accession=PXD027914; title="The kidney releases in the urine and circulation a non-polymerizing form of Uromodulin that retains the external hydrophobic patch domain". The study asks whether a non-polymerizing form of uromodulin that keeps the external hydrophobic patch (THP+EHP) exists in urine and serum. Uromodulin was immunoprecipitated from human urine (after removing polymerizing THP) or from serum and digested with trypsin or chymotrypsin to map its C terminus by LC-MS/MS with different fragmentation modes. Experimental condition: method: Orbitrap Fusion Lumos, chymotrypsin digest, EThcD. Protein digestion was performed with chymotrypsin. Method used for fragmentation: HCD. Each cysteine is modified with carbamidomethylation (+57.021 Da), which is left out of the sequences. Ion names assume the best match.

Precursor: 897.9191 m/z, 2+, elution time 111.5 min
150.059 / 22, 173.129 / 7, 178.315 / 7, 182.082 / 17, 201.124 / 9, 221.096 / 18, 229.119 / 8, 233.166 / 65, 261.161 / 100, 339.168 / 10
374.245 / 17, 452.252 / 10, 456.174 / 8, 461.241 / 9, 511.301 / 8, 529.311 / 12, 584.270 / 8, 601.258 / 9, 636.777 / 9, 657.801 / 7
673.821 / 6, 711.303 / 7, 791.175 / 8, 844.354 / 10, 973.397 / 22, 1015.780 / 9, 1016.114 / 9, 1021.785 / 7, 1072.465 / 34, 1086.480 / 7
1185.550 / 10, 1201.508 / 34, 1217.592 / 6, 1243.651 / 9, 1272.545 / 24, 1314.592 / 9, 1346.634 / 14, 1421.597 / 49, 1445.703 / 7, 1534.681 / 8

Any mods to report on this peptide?
The answer is no.

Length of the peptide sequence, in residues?
Its length is 15 residues.

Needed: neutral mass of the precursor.
1793.824 Da. Working: subtract the proton mass 1.00728 from the m/z, then multiply by 2.

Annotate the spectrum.
- 150.059: y_1
- 201.124: EV-CO internal
- 221.096: y_2
- 229.119: EV internal
- 233.166: a_2
- 261.161: b_2
- 374.245: b_3
- 456.174: PDQD internal
- 584.270: PDQDK internal
- 673.821: b_11^2
- 711.303: y_12^2
- 1217.592: b_10
- 1346.634: b_11
- 1421.597: y_12
- 1445.703: b_12
- 1534.681: y_13

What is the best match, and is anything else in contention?
FILPDQDKMEEVEAM
Estimated probability: 0.99